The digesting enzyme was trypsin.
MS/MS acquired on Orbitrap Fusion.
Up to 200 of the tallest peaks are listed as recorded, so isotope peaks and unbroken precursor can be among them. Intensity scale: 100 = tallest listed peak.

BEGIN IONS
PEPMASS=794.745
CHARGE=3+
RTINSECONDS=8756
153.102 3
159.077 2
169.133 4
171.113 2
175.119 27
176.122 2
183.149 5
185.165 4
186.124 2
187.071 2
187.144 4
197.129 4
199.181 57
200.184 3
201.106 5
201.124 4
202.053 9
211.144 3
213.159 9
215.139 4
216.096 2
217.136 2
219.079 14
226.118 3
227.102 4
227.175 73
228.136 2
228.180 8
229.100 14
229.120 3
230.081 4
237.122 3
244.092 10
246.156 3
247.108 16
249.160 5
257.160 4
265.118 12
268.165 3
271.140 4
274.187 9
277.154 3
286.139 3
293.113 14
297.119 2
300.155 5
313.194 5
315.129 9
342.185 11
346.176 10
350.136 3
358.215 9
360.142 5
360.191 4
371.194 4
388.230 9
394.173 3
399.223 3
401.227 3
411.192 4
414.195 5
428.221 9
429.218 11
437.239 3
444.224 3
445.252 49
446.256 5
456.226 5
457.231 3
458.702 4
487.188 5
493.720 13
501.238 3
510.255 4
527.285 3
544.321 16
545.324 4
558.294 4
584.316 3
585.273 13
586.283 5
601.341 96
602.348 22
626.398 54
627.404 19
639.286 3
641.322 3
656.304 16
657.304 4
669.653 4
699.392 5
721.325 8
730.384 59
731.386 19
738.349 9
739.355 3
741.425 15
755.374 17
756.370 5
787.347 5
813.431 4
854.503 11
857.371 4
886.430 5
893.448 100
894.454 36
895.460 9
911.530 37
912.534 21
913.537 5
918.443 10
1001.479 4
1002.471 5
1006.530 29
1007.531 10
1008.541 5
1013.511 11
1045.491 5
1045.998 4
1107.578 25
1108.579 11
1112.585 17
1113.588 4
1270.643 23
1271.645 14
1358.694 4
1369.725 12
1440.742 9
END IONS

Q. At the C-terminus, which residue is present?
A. It is arginine (R).

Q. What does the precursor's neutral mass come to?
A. M = (m/z − 1.00728) × 3 = 2381.213 Da.

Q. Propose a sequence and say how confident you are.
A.
  ILMPMINEAVYTLYEGVGNVR	secure, 99%

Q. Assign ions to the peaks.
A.
ion	m/z
int EG-CO	159.077
int AV	171.113
y1	175.119
y1 iso1	176.122
int EG	187.071
int TL-CO	187.144
int TL-H2O	197.129
a2	199.181
a2 iso1	200.184
int MP-CO	201.106
int TL	215.139
int NE-CO	216.096
b2	227.175
int IN	228.136
b2 iso1	228.180
int MP	229.100
int YT-CO	237.122
int NE	244.092
int YT-H2O	247.108
int LY-CO	249.160
y2-NH3	257.160
int YT	265.118
int VGN	271.140
y2	274.187
int LY	277.154
int EGV	286.139
int YE	293.113
int NEA-H2O	297.119
int EAV	300.155
int NEA	315.129
int LMP	342.185
int YEG	350.136
b3	358.215
int MPM	360.142
y3	388.230
y4-NH3	428.221
y4	445.252
y4 iso1	446.256
int PMIN	456.226
int PMIN iso1	457.231
y5	544.321
y5 iso1	545.324
y6-NH3	584.316
int PMINE	585.273
y6	601.341
y6 iso1	602.348
int PMINEA	656.304
int PMINEA iso1	657.304
b6	699.392
y7	730.384
y7 iso1	731.386
b7	813.431
y8	893.448
y8 iso1	894.454
y8 iso2	895.460
y9	1006.530
y9 iso1	1007.531
y9 iso2	1008.541
b9	1013.511
y10	1107.578
y10 iso1	1108.579
b10	1112.585
b10 iso1	1113.588
y11	1270.643
y11 iso1	1271.645
b12-H2O	1358.694
y13	1440.742

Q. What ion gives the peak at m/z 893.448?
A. That's y8 at m/z 893.448, in other words the last 8 residues (YEGVGNVR), charge 1+.